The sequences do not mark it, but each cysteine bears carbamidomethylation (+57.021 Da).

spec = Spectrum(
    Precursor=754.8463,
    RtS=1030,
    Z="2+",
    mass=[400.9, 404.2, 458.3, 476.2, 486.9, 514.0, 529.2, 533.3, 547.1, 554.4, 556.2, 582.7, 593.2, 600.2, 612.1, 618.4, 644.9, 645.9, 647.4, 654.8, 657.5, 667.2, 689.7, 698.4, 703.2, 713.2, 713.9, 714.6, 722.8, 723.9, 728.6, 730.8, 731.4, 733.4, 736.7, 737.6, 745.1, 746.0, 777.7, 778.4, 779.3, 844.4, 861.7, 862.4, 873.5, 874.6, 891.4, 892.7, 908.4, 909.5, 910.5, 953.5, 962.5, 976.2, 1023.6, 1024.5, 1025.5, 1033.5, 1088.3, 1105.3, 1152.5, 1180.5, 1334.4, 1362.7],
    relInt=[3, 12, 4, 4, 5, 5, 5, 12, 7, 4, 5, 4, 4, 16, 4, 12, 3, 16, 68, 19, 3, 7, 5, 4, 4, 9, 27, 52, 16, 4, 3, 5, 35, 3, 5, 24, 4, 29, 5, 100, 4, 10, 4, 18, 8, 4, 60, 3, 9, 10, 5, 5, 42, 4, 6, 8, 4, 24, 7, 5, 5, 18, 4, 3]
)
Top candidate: LSQM(ox)AAIMNENDR
Confidence in the match: secure
Mods: oxidation on M4 | Molecular formula: C59H101N19O23S2 | Precursor mass error: +1.4 ppm | Share of listed intensity explained: 65% | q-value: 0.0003 | Source protein: Aldehyde ferredoxin oxidoreductase family protein (FXB42_01365, A0A5D0WVH4) | Observed mass: 1507.678 Da
Ion assignments: 778.4 y6, 647.4 y5, 891.4 y7, 962.5 y8, 731.4 b7, 746.0 precursor-18(2+), 1033.5 y9, 654.8 y11(2+), 862.4 b8, 1180.5 y10, 645.9 y11-18(2+), 600.2 b6-18, 533.3 y4, 404.2 y3, 618.4 b6, 844.4 b8-18, 873.5 y7-18, 547.1 b5, 1105.3 b10, 529.2 b5-18, 476.2 b4, 874.6 y7-18 isotope, 698.4 y12(2+), 1334.4 b12, 779.3 y6 isotope, 458.3 b4-18

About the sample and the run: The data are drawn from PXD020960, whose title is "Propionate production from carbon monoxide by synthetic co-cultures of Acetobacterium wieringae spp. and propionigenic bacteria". Organisms in this study: Acetobacterium wieringae and Anaerotignum neopropionicum DSM 3847. The sample: strain: Acetobacterium wieringae strain JM + Anaerotignum neopropionicum DSM 3847; material: cell pellet; treatment: carbon monoxide with 20 mM acetate; medium: basal medium with 1 mM formate, 0.1 g/L yeast extract, 20 mM acetate, CO/N2/CO2 (50:30:20) headspace; time: day 4; extract: SDS lysate, in-gel trypsin digest; fraction: gel slice 1. Enzymatic digestion was performed using trypsin. Precursors were fragmented using CID; instrument: LTQ Orbitrap. Fragment tolerance: 0.5 m/z.